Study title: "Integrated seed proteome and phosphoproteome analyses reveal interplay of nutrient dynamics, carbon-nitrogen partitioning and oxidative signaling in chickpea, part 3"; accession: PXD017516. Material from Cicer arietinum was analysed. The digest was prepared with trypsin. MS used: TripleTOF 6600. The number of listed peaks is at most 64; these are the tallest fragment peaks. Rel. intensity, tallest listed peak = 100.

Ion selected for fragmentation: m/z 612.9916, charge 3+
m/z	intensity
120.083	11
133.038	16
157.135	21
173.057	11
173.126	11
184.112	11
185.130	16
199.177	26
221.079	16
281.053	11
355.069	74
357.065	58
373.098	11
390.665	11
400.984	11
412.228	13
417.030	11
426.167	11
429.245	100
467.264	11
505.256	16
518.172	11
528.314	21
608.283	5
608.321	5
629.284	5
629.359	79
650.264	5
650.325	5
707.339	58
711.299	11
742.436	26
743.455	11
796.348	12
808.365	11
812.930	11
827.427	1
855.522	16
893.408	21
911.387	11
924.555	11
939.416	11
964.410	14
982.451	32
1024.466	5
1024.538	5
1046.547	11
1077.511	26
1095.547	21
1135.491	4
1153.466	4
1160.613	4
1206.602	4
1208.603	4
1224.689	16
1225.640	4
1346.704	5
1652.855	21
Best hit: ALC(+57.02)AEHNVSLLTVPNAK
Reliability: 0.90
Modified residues: carbamidomethylation on C3
Monoisotopic mass: 1835.9564 Da
Mass error: -1.8 ppm
Matched intensity: 41%
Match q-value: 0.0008
Taxon: Cicer arietinum
Precursor neutral mass: 1835.953 Da
Order not fixed by the main ion series: A1-L2, C3-N7, V8-S9, P14-K17
Labelled peaks: 157.135 -> a2, 185.130 -> b2, 429.245 -> y4, 528.314 -> y5, 629.359 -> y6, 742.436 -> y7, 796.348 -> b7, 855.522 -> y8, 924.555 -> y9-H2O, 982.451 -> b9, 1077.511 -> b10-H2O, 1095.547 -> b10, 1208.603 -> b11, 1652.855 -> y15